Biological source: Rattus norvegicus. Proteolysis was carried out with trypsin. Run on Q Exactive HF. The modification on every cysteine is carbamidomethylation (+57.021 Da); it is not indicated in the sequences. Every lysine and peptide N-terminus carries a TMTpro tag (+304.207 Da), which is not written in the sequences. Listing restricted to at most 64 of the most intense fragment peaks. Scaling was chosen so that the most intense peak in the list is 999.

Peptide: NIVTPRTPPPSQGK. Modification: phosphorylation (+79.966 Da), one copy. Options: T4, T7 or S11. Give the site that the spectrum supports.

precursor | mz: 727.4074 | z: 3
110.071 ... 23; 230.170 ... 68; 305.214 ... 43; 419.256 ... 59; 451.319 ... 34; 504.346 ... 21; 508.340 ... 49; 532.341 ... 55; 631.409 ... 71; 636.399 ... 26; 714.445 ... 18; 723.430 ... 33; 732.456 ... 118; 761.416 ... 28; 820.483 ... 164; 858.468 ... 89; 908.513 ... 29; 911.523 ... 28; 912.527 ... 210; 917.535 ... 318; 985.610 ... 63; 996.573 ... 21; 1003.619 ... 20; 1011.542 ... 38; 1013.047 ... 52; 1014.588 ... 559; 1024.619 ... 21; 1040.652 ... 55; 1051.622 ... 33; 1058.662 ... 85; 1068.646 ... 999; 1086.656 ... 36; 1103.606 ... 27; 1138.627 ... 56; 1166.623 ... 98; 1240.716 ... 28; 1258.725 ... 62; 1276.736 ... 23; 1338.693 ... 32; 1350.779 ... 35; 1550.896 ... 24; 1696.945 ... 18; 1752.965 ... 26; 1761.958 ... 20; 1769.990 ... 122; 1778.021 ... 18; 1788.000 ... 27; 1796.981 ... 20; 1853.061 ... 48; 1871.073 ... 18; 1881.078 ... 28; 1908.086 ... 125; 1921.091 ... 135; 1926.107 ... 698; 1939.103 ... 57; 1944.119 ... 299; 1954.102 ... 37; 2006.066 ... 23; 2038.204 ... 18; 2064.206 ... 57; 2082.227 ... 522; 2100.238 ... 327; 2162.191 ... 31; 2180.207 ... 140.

The peptide is NIVTPRT[Phospho]PPPSQGK, with the modification on T7. Modification at T7 explains b4 at 732.456 and b6 at 985.610; modification at T4 does not. y5 at 820.483, y6 at 917.535 and y7 at 1014.588 can be matched with the modification on T7, but not with it on S11.

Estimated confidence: confident, 99%
Ion assignments: 305.214: tag ion; 419.256: b1; 451.319: y1; 504.346: a2; 508.340: y2; 532.341: b2; 631.409: b3; 636.399: y3; 714.445: b4-18; 723.430: y4; 732.456: b4; 820.483: y5; 917.535: y6; 985.610: b6; 996.573: y7-18; 1014.588: y7; 1068.646: b7-98; 1138.627: a7; 1166.623: b7; 1350.779: y10-98; 1550.896: y12-98; 1761.958: y13; 2180.207: p